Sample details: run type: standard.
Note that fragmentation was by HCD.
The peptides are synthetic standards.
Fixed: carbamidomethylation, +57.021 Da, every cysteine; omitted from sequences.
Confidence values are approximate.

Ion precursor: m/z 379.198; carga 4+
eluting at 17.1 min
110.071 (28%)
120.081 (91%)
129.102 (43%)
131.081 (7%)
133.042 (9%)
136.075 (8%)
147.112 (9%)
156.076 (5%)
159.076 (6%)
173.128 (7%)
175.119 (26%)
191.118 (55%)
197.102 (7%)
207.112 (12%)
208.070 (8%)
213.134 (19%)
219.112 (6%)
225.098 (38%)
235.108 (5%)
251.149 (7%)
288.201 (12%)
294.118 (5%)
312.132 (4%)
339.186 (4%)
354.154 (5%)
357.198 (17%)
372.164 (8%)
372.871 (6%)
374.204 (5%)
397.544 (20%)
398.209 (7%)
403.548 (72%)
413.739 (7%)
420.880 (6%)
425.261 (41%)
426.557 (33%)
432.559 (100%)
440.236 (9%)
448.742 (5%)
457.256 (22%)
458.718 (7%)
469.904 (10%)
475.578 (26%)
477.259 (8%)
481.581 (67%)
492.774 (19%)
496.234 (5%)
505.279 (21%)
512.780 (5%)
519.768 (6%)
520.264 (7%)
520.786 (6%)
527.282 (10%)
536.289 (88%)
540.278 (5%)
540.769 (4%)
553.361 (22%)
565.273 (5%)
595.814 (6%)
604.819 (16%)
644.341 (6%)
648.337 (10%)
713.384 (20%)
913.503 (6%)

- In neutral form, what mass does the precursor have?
  It is 1512.763 Da, since (m/z − 1.00728) × 4 gives that value.

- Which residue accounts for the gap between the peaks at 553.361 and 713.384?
  That is a gap of 160.023, so it matches cysteine (C) with carbamidomethylation (residue mass 160.031).

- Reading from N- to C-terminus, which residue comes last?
  Arginine, symbol R.

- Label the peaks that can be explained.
  175.119 = y(1) +R | 288.201 = y(2) +L | 425.261 = y(3) +H | 213.134 = y(3)(2+) | 553.361 = y(4) +K | 713.384 = y(5) +C | 357.198 = y(5)(2+) | 413.739 = y(6)(2+) +L | 913.503 = y(7) +S | 457.256 = y(7)(2+) | 492.774 = y(8)(2+) +A | 536.289 = y(9)(2+) +S | 604.819 = y(10)(2+) +H | 403.548 = y(10)(3+) | 648.337 = y(11)(2+) +S | 432.559 = y(11)(3+) | 481.581 = y(12)(3+) +F | 219.112 = b(2) +AF | 448.742 = y(7)-17(2+) | 527.282 = y(9)-18(2+) | 595.814 = y(10)-18(2+) | 191.118 = a(2) | 131.081 = internal-SA-28 | 159.076 = internal-SA | 197.102 = internal-SH-28 | 207.112 = internal-FS-28 | 225.098 = internal-SH | 235.108 = internal-FS | 251.149 = internal-HL | 294.118 = internal-SHS-18 | 312.132 = internal-SHS | 354.154 = internal-FSH-18 | 372.164 = internal-FSH | 110.071 = immonium H | 120.081 = immonium F | 133.042 = immonium C(cam)

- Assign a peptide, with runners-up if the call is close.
  AFSHSASLCKHLR [very strong, 99%]

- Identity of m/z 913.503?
  m/z 913.503, ion y(7), the last 7 residues (SLCKHLR), charge 1+.

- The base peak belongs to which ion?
  It is y(11)(3+) at m/z 432.559: the last 11 residues (SHSASLCKHLR), charge 3+.

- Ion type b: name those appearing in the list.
  b2.

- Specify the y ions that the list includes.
  y1, y2, y3, y4, y5, y6, y7, y8, y9, y10, y11 and y12.